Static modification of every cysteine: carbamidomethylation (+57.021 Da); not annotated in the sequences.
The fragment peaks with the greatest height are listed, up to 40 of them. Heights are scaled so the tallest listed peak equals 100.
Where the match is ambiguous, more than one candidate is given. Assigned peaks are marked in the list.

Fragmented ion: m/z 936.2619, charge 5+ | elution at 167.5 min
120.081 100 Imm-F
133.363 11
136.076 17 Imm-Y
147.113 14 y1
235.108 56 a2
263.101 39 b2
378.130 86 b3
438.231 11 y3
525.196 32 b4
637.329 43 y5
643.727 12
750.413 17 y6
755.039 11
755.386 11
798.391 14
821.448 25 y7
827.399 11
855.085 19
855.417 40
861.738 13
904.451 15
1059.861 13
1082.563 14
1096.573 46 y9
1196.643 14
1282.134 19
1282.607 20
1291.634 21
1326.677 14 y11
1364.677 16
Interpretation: DFDFVPPVVRWLNEQRYYGGGYGSTQATFMVFQALAQYQK
Match confidence: 90%
Modifications: none
Theoretical neutral mass: 4676.2587 Da
Matched intensity: 65%
Organism: Homo sapiens
Precursor neutral mass: 4676.273 Da
Stretches of unproven order: D1-F2, V5-F29, M30-V31, F32-Q33, A36-Q37, Y38-Q39

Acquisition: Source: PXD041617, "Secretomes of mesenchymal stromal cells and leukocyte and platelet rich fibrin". The biological source of the sample is Homo sapiens. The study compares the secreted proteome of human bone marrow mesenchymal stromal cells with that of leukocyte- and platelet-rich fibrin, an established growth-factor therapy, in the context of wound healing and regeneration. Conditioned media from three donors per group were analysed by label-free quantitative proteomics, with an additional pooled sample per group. Protein digestion was performed with trypsin. MS2 spectra: HCD, acquired on LTQ Orbitrap Elite.